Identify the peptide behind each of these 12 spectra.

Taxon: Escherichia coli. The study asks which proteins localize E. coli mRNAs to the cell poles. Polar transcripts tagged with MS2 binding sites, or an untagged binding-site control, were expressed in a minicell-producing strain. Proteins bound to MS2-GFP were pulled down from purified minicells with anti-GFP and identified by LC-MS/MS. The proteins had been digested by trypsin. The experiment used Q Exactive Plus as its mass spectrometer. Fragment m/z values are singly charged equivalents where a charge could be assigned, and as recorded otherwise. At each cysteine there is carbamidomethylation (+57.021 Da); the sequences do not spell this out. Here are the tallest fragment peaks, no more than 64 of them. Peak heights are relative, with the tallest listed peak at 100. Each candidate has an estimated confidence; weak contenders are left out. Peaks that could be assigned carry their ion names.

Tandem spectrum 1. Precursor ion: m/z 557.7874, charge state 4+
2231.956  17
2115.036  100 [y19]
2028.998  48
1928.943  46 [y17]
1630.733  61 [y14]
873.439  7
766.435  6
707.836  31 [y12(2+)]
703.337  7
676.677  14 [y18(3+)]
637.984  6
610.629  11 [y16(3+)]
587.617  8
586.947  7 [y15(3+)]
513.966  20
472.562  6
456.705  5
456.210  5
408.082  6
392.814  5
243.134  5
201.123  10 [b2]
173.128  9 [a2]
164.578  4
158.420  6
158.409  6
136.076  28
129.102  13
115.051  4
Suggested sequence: LSVVAKSEPQDEQSRSQSPR - 0.90
Calculated mass: 2227.1193 Da
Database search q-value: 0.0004
Observed mass: 2227.120 Da

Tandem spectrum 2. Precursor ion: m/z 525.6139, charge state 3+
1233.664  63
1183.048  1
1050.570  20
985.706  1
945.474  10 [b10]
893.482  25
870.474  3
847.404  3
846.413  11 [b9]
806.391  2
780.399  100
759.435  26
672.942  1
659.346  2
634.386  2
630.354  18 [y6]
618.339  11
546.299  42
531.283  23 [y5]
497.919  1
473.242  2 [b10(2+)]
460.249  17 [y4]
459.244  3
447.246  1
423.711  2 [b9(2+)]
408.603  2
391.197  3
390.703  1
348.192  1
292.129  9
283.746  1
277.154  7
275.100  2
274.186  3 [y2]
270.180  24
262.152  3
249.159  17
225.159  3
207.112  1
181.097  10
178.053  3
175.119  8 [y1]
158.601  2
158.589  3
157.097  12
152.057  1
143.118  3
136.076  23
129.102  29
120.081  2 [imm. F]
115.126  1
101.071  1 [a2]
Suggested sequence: AGEQGKGFAVVAGEVR - 0.90
Calculated mass: 1573.8213 Da
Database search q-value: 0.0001
Observed mass: 1573.820 Da

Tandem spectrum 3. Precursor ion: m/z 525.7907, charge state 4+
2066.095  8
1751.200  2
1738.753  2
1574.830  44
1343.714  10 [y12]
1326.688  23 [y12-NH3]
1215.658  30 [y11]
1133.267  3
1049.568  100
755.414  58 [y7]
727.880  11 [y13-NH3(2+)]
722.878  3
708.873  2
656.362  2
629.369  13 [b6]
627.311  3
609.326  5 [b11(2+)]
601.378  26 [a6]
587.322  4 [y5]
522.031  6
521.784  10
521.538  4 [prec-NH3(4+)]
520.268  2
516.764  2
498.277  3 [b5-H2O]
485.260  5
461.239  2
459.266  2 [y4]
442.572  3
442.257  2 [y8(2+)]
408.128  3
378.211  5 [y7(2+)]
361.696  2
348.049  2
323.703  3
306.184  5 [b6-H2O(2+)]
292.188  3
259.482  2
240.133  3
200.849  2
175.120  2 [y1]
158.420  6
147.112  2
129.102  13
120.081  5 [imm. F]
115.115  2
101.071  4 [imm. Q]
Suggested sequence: RKGSSLQQGFQKPAQAVNR - 0.90
Calculated mass: 2099.1348 Da
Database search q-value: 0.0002
Observed mass: 2099.134 Da

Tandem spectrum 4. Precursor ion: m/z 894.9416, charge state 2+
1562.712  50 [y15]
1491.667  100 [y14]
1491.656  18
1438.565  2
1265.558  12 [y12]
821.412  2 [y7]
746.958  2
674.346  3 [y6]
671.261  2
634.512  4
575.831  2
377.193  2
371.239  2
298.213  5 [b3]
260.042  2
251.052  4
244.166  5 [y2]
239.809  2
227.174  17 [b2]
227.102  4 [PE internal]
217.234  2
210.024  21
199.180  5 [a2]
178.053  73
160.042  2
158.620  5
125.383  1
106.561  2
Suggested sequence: IIAPEGSDNAFQTSNPK - 0.90
Calculated mass: 1787.8690 Da
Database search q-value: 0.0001
Observed mass: 1787.869 Da

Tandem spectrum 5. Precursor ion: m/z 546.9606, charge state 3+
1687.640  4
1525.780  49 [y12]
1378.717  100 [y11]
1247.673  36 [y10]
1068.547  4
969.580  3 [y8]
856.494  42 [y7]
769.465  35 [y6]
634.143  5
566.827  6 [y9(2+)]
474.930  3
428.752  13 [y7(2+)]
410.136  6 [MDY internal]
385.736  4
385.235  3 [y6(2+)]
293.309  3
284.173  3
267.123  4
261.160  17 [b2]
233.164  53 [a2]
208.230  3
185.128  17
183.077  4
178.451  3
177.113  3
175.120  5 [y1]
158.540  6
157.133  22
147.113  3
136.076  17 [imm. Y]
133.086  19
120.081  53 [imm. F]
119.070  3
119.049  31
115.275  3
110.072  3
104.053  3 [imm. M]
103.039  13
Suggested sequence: LFMDYLSPLKQQR - 0.99
Calculated mass: 1637.8599 Da
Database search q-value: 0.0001
Observed mass: 1637.860 Da

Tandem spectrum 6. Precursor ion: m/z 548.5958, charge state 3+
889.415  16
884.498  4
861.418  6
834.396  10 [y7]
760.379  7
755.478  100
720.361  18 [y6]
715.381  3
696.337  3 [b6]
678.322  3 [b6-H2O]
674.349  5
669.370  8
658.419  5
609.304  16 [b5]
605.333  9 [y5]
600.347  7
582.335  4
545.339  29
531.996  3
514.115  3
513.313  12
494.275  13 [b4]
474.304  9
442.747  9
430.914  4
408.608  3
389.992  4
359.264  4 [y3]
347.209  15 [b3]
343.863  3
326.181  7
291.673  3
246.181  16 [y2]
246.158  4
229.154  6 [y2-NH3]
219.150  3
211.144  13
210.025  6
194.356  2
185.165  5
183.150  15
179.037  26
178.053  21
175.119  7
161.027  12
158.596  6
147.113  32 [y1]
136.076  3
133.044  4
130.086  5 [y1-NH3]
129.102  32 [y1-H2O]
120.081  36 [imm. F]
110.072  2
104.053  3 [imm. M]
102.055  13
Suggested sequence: KAFFDSNNDDMLVK - 0.99
Calculated mass: 1642.7661 Da
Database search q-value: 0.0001
Observed mass: 1642.766 Da

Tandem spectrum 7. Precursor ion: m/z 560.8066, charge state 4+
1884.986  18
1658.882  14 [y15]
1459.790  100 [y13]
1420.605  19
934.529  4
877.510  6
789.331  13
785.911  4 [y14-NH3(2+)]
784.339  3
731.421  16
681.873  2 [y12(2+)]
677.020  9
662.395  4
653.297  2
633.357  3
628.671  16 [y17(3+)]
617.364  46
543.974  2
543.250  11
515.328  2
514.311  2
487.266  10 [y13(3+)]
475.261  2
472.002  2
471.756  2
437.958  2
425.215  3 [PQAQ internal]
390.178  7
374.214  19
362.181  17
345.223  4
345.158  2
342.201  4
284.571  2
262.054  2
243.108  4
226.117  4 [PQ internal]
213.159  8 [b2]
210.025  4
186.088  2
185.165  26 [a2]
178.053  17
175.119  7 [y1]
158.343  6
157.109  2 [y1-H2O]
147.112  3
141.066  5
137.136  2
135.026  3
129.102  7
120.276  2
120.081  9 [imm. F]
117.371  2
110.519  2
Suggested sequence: VLSGPQAQPAGDKAEFIEKVR - 0.90
Calculated mass: 2239.1961 Da
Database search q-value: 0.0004
Observed mass: 2239.197 Da

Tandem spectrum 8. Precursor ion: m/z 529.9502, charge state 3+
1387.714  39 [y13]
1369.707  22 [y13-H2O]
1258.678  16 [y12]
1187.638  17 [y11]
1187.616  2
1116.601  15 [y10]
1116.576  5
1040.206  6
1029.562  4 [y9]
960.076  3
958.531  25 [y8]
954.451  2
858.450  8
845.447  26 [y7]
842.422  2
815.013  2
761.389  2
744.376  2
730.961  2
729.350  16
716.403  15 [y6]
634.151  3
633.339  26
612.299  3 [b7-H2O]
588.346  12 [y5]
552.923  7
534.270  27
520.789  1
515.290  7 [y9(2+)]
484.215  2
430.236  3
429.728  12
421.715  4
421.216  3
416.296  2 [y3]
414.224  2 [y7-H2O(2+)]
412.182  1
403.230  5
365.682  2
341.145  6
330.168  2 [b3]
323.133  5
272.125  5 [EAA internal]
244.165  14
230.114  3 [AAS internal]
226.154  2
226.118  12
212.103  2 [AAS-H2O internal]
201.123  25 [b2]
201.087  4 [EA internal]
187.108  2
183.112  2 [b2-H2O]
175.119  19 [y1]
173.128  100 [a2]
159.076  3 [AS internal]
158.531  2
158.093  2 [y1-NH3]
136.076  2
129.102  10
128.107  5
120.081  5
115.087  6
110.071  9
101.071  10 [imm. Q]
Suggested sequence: TVEAASALEQGDLKR - 0.99
Calculated mass: 1586.8264 Da
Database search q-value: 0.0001
Observed mass: 1586.829 Da

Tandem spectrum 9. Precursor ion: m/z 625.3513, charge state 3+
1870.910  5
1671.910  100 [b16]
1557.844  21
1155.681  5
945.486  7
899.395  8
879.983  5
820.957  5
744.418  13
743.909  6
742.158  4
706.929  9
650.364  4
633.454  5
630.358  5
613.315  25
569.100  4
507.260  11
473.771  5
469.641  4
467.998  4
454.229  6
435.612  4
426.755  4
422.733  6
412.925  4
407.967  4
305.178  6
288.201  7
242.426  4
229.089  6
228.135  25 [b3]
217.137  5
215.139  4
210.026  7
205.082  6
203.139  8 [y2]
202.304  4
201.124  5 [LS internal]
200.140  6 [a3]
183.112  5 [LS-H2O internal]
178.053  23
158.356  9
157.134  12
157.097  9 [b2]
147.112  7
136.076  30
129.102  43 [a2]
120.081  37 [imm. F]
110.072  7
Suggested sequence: VGALSKGQLKEFLDANLA - 0.90
Calculated mass: 1873.0309 Da
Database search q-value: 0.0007
Observed mass: 1873.032 Da

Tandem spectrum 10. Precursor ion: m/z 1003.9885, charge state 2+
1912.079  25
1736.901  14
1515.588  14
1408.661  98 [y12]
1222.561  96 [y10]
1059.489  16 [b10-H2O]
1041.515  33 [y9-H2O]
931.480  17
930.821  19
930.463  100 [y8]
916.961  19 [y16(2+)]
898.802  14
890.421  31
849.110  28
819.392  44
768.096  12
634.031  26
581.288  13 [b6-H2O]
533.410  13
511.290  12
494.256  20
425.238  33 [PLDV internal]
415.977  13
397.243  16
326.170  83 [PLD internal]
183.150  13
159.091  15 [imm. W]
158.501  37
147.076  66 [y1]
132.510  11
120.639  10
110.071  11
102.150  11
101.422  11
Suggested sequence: SSPLDVSVYEPKGEVSWQ - 0.90
Calculated mass: 2005.9633 Da
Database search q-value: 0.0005
Observed mass: 2005.962 Da

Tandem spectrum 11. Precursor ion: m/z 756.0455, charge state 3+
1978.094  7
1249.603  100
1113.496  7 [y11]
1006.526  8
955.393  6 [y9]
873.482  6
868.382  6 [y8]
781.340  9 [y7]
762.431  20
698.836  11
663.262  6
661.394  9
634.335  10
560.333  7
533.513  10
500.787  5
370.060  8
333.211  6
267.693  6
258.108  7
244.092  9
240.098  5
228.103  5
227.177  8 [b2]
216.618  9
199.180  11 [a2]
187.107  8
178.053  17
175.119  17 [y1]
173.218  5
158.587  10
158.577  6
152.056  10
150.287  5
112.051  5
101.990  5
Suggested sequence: ILEVVETGLAQGTSSGYDAEAR - 0.90
Calculated mass: 2265.1125 Da
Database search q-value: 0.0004
Observed mass: 2265.115 Da

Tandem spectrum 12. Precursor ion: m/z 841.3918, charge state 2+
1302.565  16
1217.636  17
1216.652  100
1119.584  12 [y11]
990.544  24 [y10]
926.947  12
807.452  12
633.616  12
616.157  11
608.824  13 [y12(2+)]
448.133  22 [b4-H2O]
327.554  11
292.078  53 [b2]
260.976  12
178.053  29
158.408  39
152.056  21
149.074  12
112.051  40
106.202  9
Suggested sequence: MCSSPETGLSLETAAK - 0.90
Calculated mass: 1680.7699 Da
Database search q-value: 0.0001
Observed mass: 1680.769 Da